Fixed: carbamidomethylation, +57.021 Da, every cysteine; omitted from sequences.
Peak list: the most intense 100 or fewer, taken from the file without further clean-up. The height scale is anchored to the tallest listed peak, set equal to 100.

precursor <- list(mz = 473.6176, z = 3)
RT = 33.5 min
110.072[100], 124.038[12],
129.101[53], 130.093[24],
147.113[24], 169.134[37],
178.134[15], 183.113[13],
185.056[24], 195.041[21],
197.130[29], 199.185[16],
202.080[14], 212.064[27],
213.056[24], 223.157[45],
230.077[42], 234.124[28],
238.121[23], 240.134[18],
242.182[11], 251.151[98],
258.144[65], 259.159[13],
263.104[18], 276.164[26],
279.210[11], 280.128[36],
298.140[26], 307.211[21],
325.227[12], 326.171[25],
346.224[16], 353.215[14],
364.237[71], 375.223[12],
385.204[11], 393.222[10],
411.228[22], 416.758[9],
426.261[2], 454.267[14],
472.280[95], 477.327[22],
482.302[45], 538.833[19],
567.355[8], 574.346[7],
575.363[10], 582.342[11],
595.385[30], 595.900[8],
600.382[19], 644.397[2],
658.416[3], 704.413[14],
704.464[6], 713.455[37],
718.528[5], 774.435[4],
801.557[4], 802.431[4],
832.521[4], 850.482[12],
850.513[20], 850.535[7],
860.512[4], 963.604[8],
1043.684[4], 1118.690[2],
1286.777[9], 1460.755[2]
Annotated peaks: 147.113: y1 +K, 375.223: y3 +VE, 713.455: y6 +LKP, 850.513: y7 +H, 963.604: y8 +L, 482.302: y8++, 595.385: y10++ +LL, 230.077: b2 +DN, 129.101: y1-H2O, 258.144: y2-H2O, 454.267: y4-H2O, 416.758: y7-H2O++, 1286.777: y11-NH3, 212.064: b2-H2O, 202.080: a2, 326.171: PVE internal, 110.072: imm(H)
Likeliest peptide: DNLLLHLKPVEK
Conf.: secure
Mods: none | Elemental formula: C65H111N17O18 | Calculated mass: 1417.8293 Da | Precursor mass error: +1.2 ppm | Share of listed intensity explained: 34% | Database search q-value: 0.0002

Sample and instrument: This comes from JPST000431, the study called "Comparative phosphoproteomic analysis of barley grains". Enzymatic digestion was performed using trypsin. The instrument in this experiment was TripleTOF 5600.